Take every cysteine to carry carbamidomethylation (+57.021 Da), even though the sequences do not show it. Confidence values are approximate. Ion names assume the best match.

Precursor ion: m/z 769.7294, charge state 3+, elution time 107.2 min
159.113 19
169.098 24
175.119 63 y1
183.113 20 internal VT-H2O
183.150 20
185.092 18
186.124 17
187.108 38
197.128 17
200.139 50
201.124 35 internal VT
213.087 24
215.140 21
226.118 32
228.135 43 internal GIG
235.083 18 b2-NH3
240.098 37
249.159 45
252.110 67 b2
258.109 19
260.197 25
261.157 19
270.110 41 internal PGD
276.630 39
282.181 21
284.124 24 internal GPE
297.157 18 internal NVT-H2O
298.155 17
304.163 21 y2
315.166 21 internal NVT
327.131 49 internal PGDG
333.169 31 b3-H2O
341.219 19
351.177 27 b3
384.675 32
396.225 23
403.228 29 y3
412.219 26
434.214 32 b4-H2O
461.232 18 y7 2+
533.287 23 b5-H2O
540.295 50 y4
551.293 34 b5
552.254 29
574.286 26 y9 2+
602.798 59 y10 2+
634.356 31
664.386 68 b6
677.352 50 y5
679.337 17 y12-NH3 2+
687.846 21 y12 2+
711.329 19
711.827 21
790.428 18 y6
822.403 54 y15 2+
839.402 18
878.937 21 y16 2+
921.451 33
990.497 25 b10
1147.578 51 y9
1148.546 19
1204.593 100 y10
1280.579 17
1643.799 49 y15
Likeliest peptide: HNVTVLPGDGIGPEMLHHVER
P(correct): 0.99
Modified residues: none
Formula: C100H159N31O30S
Monoisotopic mass: 2306.1590 Da
Matched intensity: 61%
Bond coverage: 15 of 20
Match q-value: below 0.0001
Protein's organism: Caenorhabditis elegans
Measured neutral mass: 2306.166 Da

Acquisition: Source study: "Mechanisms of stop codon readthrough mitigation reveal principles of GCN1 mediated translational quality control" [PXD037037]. Organisms in this study: Caenorhabditis elegans and Homo sapiens. Peptides were generated by digestion with trypsin. Which instrument and fragmentation? Q Exactive HF and HCD.